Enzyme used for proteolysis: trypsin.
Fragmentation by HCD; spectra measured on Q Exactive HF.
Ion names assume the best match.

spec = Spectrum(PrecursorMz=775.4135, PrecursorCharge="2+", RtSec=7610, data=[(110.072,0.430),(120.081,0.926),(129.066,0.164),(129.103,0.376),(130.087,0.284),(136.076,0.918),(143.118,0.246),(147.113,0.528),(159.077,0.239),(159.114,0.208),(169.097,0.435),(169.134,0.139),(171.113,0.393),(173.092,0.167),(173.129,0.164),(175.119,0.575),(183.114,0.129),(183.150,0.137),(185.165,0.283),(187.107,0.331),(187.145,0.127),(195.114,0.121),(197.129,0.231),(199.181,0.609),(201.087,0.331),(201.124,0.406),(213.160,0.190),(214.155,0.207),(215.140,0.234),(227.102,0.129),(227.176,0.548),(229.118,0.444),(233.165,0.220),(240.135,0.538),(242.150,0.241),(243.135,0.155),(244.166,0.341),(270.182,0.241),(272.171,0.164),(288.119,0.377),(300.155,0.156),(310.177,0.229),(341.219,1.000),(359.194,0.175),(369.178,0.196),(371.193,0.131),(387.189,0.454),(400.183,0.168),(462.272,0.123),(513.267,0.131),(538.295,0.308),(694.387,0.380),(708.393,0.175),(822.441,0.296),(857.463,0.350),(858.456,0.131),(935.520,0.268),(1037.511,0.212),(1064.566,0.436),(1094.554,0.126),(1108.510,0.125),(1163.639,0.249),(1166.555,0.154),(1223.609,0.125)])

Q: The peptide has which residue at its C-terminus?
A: K (lysine).

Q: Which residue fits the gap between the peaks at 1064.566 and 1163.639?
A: With a residue mass of 99.068, valine (V) matches the gap of 99.073.

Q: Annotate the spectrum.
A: [(147.11, "y1 +K"), (310.18, "y2 +Y"), (538.30, "y4 +DI"), (708.39, "y6 +GL"), (822.44, "y7 +N"), (935.52, "y8 +I"), (1064.57, "y9 +E"), (1163.64, "y10 +V"), (187.11, "b2 +VS"), (387.19, "b4 +AE"), (129.10, "y1-H2O"), (130.09, "y1-NH3"), (169.10, "b2-H2O"), (240.14, "b3-H2O"), (369.18, "b4-H2O"), (1223.61, "b12-NH3"), (159.11, "a2"), (359.19, "a4"), (288.12, "SAE internal"), (300.16, "AEV internal"), (400.18, "NGLD internal"), (136.08, "immonium Y")]

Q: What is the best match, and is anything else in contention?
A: VSAEVEINGLDIYK
Probability: 99%

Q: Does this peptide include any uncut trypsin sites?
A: No missed cleavages.